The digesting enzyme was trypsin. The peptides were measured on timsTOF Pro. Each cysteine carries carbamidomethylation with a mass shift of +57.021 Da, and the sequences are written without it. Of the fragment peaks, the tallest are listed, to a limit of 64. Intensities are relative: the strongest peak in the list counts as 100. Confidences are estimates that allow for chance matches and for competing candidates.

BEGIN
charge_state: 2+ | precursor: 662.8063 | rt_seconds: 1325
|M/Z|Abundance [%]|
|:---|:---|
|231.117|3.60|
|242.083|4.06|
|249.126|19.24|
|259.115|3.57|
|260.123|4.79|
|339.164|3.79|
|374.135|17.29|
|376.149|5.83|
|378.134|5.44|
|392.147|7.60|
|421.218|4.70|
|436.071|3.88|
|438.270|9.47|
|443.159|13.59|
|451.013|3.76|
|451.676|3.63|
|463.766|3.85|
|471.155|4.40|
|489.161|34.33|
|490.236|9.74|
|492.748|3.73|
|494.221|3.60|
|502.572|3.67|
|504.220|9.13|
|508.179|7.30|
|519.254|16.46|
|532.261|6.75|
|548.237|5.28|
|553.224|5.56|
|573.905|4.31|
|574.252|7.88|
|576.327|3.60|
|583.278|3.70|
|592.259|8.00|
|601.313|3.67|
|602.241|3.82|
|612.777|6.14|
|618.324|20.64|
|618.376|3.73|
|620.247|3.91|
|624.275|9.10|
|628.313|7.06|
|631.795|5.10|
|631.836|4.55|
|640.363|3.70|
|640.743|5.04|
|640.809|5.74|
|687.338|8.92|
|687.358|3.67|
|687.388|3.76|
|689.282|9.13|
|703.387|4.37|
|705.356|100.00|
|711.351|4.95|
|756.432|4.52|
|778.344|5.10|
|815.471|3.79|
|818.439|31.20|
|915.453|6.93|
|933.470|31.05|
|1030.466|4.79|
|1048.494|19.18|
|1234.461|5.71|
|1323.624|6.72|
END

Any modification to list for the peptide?
No, none.

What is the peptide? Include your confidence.
EFDDLSVSEQR, probability 99%

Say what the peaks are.
519.25 [y4] | 618.32 [y5] | 705.36 [y6] | 818.44 [y7] | 933.47 [y8] | 1048.49 [y9] | 392.15 [b3] | 915.45 [y8-H2O] | 374.14 [b3-H2O] | 489.16 [b4-H2O] | 689.28 [b6-H2O] | 249.13 [a2] | 378.13 [FDD internal]